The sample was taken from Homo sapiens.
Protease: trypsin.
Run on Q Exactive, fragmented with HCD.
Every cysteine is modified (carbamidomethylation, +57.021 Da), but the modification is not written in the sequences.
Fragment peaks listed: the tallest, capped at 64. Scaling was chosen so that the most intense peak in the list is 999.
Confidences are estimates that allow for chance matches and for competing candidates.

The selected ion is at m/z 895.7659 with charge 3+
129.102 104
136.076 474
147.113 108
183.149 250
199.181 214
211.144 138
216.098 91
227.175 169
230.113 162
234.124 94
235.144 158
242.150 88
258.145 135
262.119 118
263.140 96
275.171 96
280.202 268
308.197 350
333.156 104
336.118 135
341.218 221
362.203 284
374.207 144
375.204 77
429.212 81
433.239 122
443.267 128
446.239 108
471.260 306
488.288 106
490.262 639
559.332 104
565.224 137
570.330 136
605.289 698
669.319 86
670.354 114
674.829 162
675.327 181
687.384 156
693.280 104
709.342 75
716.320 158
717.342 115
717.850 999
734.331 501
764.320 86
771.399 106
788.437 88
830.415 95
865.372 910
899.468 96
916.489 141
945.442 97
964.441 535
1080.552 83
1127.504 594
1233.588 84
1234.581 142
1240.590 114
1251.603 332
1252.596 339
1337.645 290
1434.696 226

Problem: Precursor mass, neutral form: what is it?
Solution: That works out to 2684.276 Da: (m/z − 1.00728) × 3.

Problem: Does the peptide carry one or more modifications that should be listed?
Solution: Yes. Mods: deamidation on N19.

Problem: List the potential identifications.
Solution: LLNFAQTQYGDPPIYVMEN[+0.9840]GASQK
How sure: very high

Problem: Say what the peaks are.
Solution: [(129.102, "y1-H2O"), (136.076, "immonium Y"), (147.113, "y1"), (183.149, "internal PI-CO"), (199.181, "a2"), (211.144, "internal PI"), (216.098, "internal SQ"), (227.175, "b2"), (230.113, "internal QT"), (234.124, "internal NF-CO"), (235.144, "internal YV-CO"), (258.145, "y2-NH3"), (262.119, "internal NF"), (263.140, "internal YV"), (275.171, "y2"), (308.197, "internal PPI"), (333.156, "internal NFA"), (336.118, "internal YGD"), (341.218, "b3"), (362.203, "y3"), (374.207, "internal PIY"), (375.204, "internal LNF"), (429.212, "internal AQTQ"), (433.239, "y4"), (446.239, "internal LNFA"), (471.260, "b4-NH3"), (488.288, "b4"), (490.262, "y5"), (570.330, "internal PPIYV"), (605.289, "y6"), (669.319, "y12^2"), (670.354, "b6-NH3"), (687.384, "b6"), (709.342, "y13-NH3^2"), (716.320, "y7-H2O"), (717.850, "y13^2"), (734.331, "y7"), (771.399, "b7-NH3"), (788.437, "b7"), (865.372, "y8"), (899.468, "b8-NH3"), (916.489, "b8"), (964.441, "y9"), (1127.504, "y10"), (1233.588, "b11-H2O"), (1234.581, "b11-NH3"), (1240.590, "y11"), (1251.603, "b11"), (1252.596, "b11+i"), (1337.645, "y12"), (1434.696, "y13")]

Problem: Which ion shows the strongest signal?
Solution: That peak, m/z 717.850, is y13^2: the last 13 residues (PPIYVMENGASQK), charge 2+.

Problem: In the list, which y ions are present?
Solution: y1, y2, y3, y4, y5, y6, y7, y8, y9, y10, y11, y12 and y13.